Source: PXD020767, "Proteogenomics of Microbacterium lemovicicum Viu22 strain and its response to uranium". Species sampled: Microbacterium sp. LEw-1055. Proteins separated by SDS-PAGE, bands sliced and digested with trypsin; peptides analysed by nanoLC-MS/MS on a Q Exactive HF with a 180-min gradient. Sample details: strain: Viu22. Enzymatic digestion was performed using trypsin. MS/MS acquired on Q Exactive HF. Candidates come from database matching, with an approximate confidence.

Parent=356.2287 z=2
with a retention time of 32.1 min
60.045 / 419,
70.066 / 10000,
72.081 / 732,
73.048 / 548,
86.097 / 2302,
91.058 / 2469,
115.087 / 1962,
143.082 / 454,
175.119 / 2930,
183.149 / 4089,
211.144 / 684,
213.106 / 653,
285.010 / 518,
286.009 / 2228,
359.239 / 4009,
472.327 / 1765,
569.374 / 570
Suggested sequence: AAPILAR, probability 95%
Modified residues: none
Elemental formula: C32H58N10O8
Calculated mass: 710.4439 Da
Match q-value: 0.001
Stretches of unproven order: L5-A6
Annotation: {"y1": 175.119, "y3": 359.239, "y4": 472.327, "y5": 569.374, "b2": 143.082, "a2": 115.087, "internal-PI-CO": 183.149, "internal-PI": 211.144, "P immonium": 70.066, "L/I immonium": 86.097}